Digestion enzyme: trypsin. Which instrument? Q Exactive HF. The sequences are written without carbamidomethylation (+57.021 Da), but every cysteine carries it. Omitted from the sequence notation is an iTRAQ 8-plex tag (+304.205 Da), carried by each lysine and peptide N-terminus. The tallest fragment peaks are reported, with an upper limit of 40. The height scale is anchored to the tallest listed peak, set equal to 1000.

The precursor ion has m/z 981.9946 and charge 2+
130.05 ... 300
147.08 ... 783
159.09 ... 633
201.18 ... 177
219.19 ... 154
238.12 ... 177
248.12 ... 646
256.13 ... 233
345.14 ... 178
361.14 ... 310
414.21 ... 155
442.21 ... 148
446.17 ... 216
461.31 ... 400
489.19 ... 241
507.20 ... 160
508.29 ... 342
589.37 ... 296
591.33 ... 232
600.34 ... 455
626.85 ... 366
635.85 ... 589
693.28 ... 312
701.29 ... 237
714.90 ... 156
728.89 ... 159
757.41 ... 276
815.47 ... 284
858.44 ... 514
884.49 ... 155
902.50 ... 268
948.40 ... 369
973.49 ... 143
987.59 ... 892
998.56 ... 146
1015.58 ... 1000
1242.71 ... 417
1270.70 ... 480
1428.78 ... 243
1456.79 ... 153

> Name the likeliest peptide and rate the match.
RQPESLPSAWGSDTQ
Match probability: 0.99

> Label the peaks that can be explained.
1015.58,b6
987.59,a6
147.08,y1
248.12,y2
159.09,imm W
635.85,b9++
858.44,b13++
1270.70,b9
600.34,b8++
1242.71,a9
461.31,b1
948.40,y9
626.85,b9-H2O++
693.28,y6
361.14,int. GSDT
130.05,y1-NH3
589.37,b2
815.47,b4
757.41,b11++
902.50,b5
1428.78,a10
489.19,y5-H2O
256.13,int. PSA
591.33,b8-H2O++
446.17,int. WGSD
345.14,y3-H2O
238.12,int. PSA-H2O
507.20,y5
728.89,b10++
884.49,b5-H2O
1456.79,b10
442.21,int. PSAW
998.56,b6-NH3
973.49,precursor-NH3++